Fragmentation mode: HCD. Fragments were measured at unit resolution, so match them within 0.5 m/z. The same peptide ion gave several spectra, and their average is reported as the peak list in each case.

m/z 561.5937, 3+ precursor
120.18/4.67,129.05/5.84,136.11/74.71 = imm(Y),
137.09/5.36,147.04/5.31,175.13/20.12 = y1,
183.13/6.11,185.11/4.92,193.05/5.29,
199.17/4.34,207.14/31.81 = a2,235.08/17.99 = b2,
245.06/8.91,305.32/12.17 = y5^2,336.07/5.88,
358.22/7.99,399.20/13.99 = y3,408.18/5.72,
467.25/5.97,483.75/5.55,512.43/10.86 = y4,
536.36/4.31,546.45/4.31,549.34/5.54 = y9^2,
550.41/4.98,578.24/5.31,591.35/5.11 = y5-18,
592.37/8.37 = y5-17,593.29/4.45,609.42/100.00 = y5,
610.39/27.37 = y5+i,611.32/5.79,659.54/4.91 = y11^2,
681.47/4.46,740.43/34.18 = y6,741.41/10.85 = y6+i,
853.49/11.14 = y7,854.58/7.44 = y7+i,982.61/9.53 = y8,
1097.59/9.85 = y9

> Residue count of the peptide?
Number of residues: 14.

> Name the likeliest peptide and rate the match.
YAMGYDELMPLSHR
Probability: 99%

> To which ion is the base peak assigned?
It is y5 at m/z 609.42: the last 5 residues (PLSHR), charge 1+.